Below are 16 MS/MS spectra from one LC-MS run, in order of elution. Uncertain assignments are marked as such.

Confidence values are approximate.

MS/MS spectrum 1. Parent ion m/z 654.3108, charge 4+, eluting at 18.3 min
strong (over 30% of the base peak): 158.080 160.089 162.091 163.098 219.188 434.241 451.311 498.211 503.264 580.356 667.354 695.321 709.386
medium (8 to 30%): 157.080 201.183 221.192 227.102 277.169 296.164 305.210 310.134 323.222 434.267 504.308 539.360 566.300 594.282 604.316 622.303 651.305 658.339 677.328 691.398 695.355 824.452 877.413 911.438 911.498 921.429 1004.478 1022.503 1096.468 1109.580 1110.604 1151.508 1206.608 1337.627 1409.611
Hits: {"[iTRAQ8plex]-EC[Carbamidomethyl]TPETEEGAPPTSDEEK[iTRAQ8plex]": "very likely, 90%"}
Molecular formula: C94[13C]14H172N26[15N]2O44S; Intensity explained: 35%; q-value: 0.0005; From protein: Small muscular protein (SMPX, A0ABI7VXA0); Neutral mass: 2613.214 Da
Explained peaks: cleaved tag = 305.210, y1 = 451.311, a2 = 566.300, y2 = 580.356, b2 = 594.282, b3-H2O = 677.328, y3-H2O = 691.398, b3 = 695.321, y3 = 709.386, y5 = 911.438, b5 = 921.429, b6-H2O = 1004.478, y7 = 1109.580, b7 = 1151.508, y8 = 1206.608

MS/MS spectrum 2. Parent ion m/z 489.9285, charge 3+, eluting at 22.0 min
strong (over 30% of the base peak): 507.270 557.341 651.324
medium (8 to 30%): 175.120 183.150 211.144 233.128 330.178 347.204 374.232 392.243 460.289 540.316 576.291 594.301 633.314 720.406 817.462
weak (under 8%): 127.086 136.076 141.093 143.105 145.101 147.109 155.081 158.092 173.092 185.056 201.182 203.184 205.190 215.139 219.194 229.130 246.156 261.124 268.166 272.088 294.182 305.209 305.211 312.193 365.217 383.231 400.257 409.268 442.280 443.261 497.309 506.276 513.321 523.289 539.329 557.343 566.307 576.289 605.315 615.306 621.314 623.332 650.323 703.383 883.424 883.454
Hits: {"[iTRAQ8plex]-SDSGPYPLTAR": "near certain, 99%"}
Molecular formula: C57[13C]7H102N17[15N]O21; Intensity explained: 85%; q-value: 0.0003; From protein: Titin (TTN, A0ABI8A553); Neutral mass: 1466.764 Da
Explained peaks: int. GP-CO = 127.086, imm(Y) = 136.076, int. GP = 155.081, y1-NH3 = 158.092, int. TA = 173.092, y1 = 175.120, int. PL-CO = 183.150, int. PL = 211.144, int. LT = 215.139, y2-NH3 = 229.130, int. PY-CO = 233.128, y2 = 246.156, int. PY = 261.124, int. PLT-H2O = 294.182, cleaved tag = 305.211, int. PLT = 312.193, y3-NH3 = 330.178, y3 = 347.204, int. PLTA = 383.231, b1 = 392.243, y4-H2O = 442.280, y4-NH3 = 443.261, y4 = 460.289, b2 = 507.270, y5-H2O = 539.329, y5-NH3 = 540.316, y5 = 557.341, a3 = 566.307, b3-H2O = 576.291, b3 = 594.301, a4 = 623.332, b4-H2O = 633.314, b4 = 651.324, y6-NH3 = 703.383, y6 = 720.406, y7 = 817.462

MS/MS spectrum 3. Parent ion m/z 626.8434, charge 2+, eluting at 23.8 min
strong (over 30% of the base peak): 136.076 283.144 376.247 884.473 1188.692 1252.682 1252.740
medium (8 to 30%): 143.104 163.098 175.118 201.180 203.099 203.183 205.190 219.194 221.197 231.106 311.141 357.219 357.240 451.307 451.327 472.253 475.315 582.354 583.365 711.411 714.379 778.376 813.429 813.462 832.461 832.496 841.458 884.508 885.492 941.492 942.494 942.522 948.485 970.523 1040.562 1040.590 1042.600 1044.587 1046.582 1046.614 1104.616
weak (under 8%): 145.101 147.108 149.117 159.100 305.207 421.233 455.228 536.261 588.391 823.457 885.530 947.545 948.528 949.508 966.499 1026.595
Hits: {"[iTRAQ8plex]-AVLEDM[Oxidation]VR": "very likely, 90%"}
Molecular formula: C46[13C]7H93N14[15N]O17S; Intensity explained: 17%; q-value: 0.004; From protein: Long-chain-fatty-acid--CoA ligase (ACSL1, A0ABI7X0R7); Neutral mass: 1251.672 Da
Explained peaks: y1 = 175.118, y3-CH4SO = 357.219, b1 = 376.247, b2 = 475.315, b3 = 588.391, y6 = 778.376, b5 = 832.461, parent = 1252.682

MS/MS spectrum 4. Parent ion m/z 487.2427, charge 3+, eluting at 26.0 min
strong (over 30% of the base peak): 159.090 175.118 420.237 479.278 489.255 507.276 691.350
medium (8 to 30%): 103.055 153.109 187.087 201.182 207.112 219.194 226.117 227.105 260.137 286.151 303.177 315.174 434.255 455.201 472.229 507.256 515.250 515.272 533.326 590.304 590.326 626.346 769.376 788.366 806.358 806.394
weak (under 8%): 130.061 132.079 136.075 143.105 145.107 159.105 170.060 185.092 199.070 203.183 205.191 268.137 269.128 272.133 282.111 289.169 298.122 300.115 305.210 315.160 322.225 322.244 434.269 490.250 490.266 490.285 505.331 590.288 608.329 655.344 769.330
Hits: {"[iTRAQ8plex]-DSFDTTWQR": "near certain, 99%"}
Molecular formula: C57[13C]7H94N17[15N]O21; Intensity explained: 56%; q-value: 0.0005; From protein: Dystroglycan-type cadherin-like domain-containing protein (SGCA, A0ABI7YXW2); Neutral mass: 1458.706 Da
Explained peaks: imm(W) = 159.090, y1 = 175.118, y2-NH3 = 286.151, y2 = 303.177, cleaved tag = 305.210, b1 = 420.237, y3-NH3 = 472.229, a2 = 479.278, y3 = 489.255, b2 = 507.276, y4 = 590.304, a3 = 626.346, y5 = 691.350, b4 = 769.376, y6-H2O = 788.366, y6 = 806.394

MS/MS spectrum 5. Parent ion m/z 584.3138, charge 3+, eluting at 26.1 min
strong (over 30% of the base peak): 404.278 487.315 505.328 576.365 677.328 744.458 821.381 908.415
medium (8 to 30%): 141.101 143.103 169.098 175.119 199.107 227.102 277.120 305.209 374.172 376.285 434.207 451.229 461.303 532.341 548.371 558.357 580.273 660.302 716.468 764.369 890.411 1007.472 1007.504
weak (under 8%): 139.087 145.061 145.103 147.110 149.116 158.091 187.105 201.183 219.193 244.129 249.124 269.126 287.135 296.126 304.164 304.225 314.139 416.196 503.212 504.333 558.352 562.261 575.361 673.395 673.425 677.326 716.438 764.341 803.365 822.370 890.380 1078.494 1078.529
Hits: {"[iTRAQ8plex]-VTAPAVSGSPEFER": "near certain, 99%"}
Molecular formula: C70[13C]7H123N20[15N]O25; Intensity explained: 78%; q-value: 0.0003; From protein: Microsomal glutathione S-transferase 2 (MGST2, A0ABI7VSE3); Neutral mass: 1749.920 Da
Explained peaks: int. AP-CO = 141.101, int. SG = 145.061, y1-NH3 = 158.091, int. AP = 169.098, y1 = 175.119, int. PE-CO = 199.107, int. PE = 227.102, int. VSG = 244.129, int. EF-CO = 249.124, int. EF = 277.120, y2-NH3 = 287.135, y2 = 304.164, y6-NH3²⁺ = 374.172, a1 = 376.285, b1 = 404.278, y3-NH3 = 434.207, y3 = 451.229, b2-H2O = 487.315, int. PEFE = 503.212, b2 = 505.328, a3 = 548.371, b3-H2O = 558.357, y4-H2O = 562.261, b3 = 576.365, y4 = 580.273, y5-NH3 = 660.302, b4 = 673.425, y5 = 677.326, b5 = 744.458, y6 = 764.369, y7-H2O = 803.365, y7 = 821.381, y8-H2O = 890.411, y8 = 908.415, y9 = 1007.472, y10 = 1078.529

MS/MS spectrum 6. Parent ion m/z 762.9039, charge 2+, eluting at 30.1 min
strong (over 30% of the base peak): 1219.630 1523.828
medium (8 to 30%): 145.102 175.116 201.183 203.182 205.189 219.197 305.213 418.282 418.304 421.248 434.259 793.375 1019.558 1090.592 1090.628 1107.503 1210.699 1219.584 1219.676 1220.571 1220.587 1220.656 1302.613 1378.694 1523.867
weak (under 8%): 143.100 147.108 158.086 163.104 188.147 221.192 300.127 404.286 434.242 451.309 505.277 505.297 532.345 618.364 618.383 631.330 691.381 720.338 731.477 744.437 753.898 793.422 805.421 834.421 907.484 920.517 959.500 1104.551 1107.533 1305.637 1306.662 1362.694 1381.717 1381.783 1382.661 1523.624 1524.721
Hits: {"[iTRAQ8plex]-IGSENPSDVFR": "very likely, 90%"}
Molecular formula: C59[13C]7H105N18[15N]O22; Intensity explained: 12%; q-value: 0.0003; From protein: Ubiquitin carboxyl-terminal hydrolase (USP13, A0ABI7YNG2); Neutral mass: 1523.793 Da
Explained peaks: y1 = 175.116, b1 = 418.304, y3 = 421.248, b4 = 691.381, parent-H2O²⁺ = 753.898, b5 = 805.421, y7 = 834.421, b8 = 1104.551, y10 = 1107.503

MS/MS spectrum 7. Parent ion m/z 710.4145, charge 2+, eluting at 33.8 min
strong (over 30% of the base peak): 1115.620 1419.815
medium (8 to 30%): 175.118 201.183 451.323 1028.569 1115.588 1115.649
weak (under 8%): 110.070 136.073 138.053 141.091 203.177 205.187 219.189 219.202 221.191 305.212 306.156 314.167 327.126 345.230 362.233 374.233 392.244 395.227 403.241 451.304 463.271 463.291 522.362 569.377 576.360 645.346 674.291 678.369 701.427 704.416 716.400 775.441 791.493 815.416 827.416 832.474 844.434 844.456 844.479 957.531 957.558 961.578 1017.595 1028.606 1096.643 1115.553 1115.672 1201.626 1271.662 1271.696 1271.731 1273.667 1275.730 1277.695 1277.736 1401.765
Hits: {"[iTRAQ8plex]-SALQALELDR": "very likely, 90%"}
Molecular formula: C54[13C]7H106N17[15N]O20; Intensity explained: 17%; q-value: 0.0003; From protein: RRM domain-containing protein (SART3, A0ABI8A6E9); Neutral mass: 1418.814 Da
Explained peaks: y1 = 175.118, cleaved tag = 305.212, b1 = 392.244, b2 = 463.271, b3 = 576.360, y5 = 645.346, b4 = 704.416, y6 = 716.400, y7-NH3 = 827.416, y7 = 844.456, y8 = 957.531, b7 = 1017.595, y9 = 1028.569

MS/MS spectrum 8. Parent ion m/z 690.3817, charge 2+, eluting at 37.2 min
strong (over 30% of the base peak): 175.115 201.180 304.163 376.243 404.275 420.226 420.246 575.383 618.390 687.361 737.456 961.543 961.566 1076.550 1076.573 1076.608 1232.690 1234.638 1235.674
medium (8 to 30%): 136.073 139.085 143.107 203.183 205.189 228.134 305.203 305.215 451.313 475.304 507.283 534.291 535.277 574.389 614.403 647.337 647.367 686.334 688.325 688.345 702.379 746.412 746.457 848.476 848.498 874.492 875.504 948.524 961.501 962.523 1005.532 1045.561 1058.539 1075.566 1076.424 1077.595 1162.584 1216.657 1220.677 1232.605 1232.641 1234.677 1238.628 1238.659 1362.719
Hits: {"[iTRAQ8plex]-DNLVQMLSR": "very likely, 90%"}
Molecular formula: C51[13C]7H102N17[15N]O18S; Intensity explained: 8%; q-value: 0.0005; From protein: NLR family member X1 (NLRX1, A0ABI7XRU9); Neutral mass: 1378.749 Da
Explained peaks: cleaved tag = 305.215, b1 = 420.246, b2 = 534.291, b3 = 647.367, b5 = 874.492, b6 = 1005.532

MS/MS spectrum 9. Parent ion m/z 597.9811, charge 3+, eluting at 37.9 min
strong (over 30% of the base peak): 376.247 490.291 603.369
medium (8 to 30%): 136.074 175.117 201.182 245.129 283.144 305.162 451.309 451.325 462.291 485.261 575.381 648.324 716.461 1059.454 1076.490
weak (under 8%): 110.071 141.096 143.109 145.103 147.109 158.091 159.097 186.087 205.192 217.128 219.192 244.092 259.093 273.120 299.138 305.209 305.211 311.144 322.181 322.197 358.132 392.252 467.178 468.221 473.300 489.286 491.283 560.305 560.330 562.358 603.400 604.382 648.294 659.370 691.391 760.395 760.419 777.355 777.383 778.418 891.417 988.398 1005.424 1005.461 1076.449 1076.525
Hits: {"[iTRAQ8plex]-ANLLANNEYYFR": "near certain, 99%"}
Molecular formula: C75[13C]7H122N21[15N]O23; Intensity explained: 60%; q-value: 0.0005; From protein: Titin (TTN, A0ABI8A553); Neutral mass: 1790.921 Da
Explained peaks: imm(Y) = 136.074, y1-NH3 = 158.091, y1 = 175.117, int. AN = 186.087, int. NE = 244.092, y2-NH3 = 305.162, cleaved tag = 305.211, int. NNE = 358.132, b1 = 376.247, a2 = 462.291, y3-NH3 = 468.221, b2 = 490.291, a3 = 575.381, b3 = 603.369, y4 = 648.324, b4 = 716.461, y5 = 777.355, y7-NH3 = 988.398, y7 = 1005.424, y8-NH3 = 1059.454, y8 = 1076.490

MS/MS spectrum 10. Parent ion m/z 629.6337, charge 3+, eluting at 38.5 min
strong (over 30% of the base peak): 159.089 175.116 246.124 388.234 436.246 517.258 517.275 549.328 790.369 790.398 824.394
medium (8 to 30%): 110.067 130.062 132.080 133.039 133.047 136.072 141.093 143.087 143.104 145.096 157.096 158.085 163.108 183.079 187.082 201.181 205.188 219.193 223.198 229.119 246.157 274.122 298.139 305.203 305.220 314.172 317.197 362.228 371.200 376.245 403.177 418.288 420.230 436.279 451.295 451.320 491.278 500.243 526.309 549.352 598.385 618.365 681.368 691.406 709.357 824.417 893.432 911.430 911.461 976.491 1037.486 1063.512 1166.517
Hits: {"[iTRAQ8plex]-MLC[Carbamidomethyl]DSWC[Carbamidomethyl]IEAAAR": "near certain, 99%"}
Molecular formula: C72[13C]7H127N22[15N]O24S3; Intensity explained: 45%; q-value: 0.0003; From protein: Very long-chain specific acyl-CoA dehydrogenase, mitochondrial (ACADVL, A0ABI7XNW4); Neutral mass: 1885.879 Da
Explained peaks: imm(W) = 159.089, y1 = 175.116, y2 = 246.157, int. LC[Carbamidomethyl] = 274.122, int. IEA = 314.172, y3 = 317.197, y4-NH3 = 371.200, y4 = 388.234, b1 = 436.246, y5-NH3 = 500.243, y5 = 517.275, b2 = 549.328, a3 = 681.368, b3 = 709.357, y7 = 790.398, b4 = 824.394, b5-H2O = 893.432, b5 = 911.430, y9 = 1063.512

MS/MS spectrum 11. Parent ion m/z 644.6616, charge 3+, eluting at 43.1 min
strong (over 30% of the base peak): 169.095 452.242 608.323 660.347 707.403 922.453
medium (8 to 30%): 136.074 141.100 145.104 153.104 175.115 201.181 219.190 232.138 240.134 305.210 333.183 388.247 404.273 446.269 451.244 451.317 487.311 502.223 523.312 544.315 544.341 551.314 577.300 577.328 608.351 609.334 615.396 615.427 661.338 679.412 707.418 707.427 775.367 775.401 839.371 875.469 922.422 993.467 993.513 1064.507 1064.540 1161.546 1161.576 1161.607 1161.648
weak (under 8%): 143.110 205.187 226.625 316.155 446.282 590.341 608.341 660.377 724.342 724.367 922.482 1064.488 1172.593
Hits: {"[iTRAQ8plex]-M[Oxidation]VGVPAAFDM[Oxidation]MLTGR": "very likely, 85%", "[iTRAQ8plex]-M[Oxidation]VGVPAAFDMM[Oxidation]LTGR": "long shot, 15%"}
Too few site-determining ions to place the modification firmly.
Molecular formula: C76[13C]7H138N21[15N]O24S3; Intensity explained: 38%; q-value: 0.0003; From protein: enoyl-CoA hydratase (HADHA, A0ABI7XMS2); Neutral mass: 1930.963 Da
Explained peaks (first sequence): y1 = 175.115, y2 = 232.138, int. PAA = 240.134, cleaved tag = 305.210, y3-NH3 = 316.155, y3 = 333.183, y4 = 446.269, b1 = 452.242, b2-CH4SO = 487.311, int. PAAFD = 502.223, a2 = 523.312, b2 = 551.314, y5 = 577.300, b3 = 608.341, y6-CH4SO = 660.347, b4 = 707.403, y6 = 724.342, y7-CH4SO = 775.367, y7 = 839.371, y10-CH4SO = 1064.507

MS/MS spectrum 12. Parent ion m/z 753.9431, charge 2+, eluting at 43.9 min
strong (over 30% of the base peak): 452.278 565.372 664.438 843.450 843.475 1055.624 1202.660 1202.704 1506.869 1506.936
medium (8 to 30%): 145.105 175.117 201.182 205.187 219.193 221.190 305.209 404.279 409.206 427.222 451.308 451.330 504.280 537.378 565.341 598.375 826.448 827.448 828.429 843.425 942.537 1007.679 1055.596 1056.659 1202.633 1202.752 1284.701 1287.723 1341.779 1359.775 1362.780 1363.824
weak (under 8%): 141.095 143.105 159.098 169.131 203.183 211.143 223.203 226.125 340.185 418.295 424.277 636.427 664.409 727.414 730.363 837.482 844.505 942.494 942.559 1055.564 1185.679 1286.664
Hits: {"[iTRAQ8plex]-FLVPIESIER": "near certain, 99%"}
Molecular formula: C63[13C]7H115N16[15N]O19; Intensity explained: 26%; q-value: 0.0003; From protein: Endonuclease (ENDOG, A0ABI8AHV6); Neutral mass: 1505.872 Da
Explained peaks: y1 = 175.117, int. PIE = 340.185, int. PIES = 427.222, b1 = 452.278, y4 = 504.280, a2 = 537.378, b2 = 565.372, a3 = 636.427, b3 = 664.438, y7 = 843.450, y8 = 942.537, y9 = 1055.596

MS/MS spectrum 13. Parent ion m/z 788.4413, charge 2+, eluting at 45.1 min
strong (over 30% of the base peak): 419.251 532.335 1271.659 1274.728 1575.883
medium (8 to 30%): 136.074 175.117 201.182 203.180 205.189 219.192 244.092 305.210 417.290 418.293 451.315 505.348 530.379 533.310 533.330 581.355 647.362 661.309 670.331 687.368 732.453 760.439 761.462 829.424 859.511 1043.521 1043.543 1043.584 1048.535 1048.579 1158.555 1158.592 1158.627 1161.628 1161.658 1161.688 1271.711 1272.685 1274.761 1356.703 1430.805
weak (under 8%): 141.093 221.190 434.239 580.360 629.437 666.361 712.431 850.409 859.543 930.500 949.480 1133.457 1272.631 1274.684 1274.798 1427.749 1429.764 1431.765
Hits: {"[iTRAQ8plex]-LDLTYSFLGSR": "very likely, 90%"}
Molecular formula: C65[13C]7H114N17[15N]O21; Intensity explained: 25%; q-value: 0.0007; From protein: Heparan sulfate proteoglycan 2 (HSPG2, A0ABI8AJX6); Neutral mass: 1574.868 Da
Explained peaks: imm(Y) = 136.074, y1 = 175.117, b1 = 418.293, b2 = 533.330, y6 = 666.361, y7 = 829.424, y9 = 1043.543, y10 = 1158.592, parent = 1575.883

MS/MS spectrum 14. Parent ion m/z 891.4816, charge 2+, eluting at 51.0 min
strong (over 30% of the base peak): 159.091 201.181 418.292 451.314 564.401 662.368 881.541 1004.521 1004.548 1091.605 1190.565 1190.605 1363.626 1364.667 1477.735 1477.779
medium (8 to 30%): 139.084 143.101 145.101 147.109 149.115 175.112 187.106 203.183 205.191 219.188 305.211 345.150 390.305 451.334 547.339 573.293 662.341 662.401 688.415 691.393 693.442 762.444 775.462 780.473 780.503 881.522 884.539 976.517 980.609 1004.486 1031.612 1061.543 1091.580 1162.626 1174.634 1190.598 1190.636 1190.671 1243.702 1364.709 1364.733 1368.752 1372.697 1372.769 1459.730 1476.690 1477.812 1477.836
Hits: {"[iTRAQ8plex]-ISADAMMQALLGTR": "toss-up, 60%", "other": "toss-up, 40%"}
Neutral mass: 1780.949 Da
Explained peaks: cleaved tag = 305.211, a1 = 390.305, b1 = 418.292, b4 = 691.393, b5 = 762.444, y10 = 1091.580, y13 = 1364.667

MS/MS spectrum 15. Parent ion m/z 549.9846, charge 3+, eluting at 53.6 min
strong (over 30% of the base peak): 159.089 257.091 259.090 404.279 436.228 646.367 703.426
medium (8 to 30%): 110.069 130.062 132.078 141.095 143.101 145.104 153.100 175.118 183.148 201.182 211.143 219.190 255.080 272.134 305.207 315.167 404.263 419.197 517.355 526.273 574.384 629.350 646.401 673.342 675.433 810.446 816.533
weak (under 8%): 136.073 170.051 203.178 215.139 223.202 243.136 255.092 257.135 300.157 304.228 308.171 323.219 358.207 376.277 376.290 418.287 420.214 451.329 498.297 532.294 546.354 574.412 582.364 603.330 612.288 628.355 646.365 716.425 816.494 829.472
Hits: {"[iTRAQ8plex]-VLGELWPLFGGR": "near certain, 99%"}
Molecular formula: C72[13C]7H122N19[15N]O18; Intensity explained: 46%; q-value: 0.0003; From protein: ATP binding cassette subfamily D member 3 (ABCD3, A0ABI7Y4W8); Neutral mass: 1646.932 Da
Explained peaks: imm(W) = 159.089, y1 = 175.118, int. PL-CO = 183.148, int. PL = 211.143, y3-NH3 = 272.134, b1 = 404.279, y4 = 436.228, b3 = 574.384, y6 = 646.367, a4 = 675.433, b4 = 703.426

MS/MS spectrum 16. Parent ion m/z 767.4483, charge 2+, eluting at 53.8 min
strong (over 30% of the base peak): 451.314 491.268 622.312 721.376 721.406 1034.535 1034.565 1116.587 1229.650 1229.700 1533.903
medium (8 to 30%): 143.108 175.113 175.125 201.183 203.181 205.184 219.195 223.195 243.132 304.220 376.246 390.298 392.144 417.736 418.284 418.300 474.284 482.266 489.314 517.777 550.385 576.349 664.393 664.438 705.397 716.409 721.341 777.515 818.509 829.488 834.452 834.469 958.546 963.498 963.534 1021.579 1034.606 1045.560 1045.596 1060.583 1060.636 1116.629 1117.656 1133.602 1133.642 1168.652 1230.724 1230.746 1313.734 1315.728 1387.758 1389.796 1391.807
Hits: {"[iTRAQ8plex]-LASELLEWIR": "very likely, 90%"}
Molecular formula: C64[13C]7H116N17[15N]O19; Intensity explained: 21%; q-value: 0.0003; Neutral mass: 1532.882 Da
Explained peaks: a1 = 390.298, b1 = 418.300, y3 = 474.284, b4 = 705.397, y5 = 716.409, y6 = 829.488, y7 = 958.546, y8 = 1045.560, b7 = 1060.636, y9 = 1116.587, parent = 1533.903

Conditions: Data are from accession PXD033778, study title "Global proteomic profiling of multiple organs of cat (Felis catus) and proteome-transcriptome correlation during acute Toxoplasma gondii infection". Biological source: Felis catus. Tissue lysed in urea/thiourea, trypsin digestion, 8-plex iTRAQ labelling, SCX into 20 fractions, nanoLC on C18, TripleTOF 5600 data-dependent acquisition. Sample conditions: time: 7 days post-infection. Proteins were subjected to digestion with trypsin. Mass spectrometer used: TripleTOF 5600.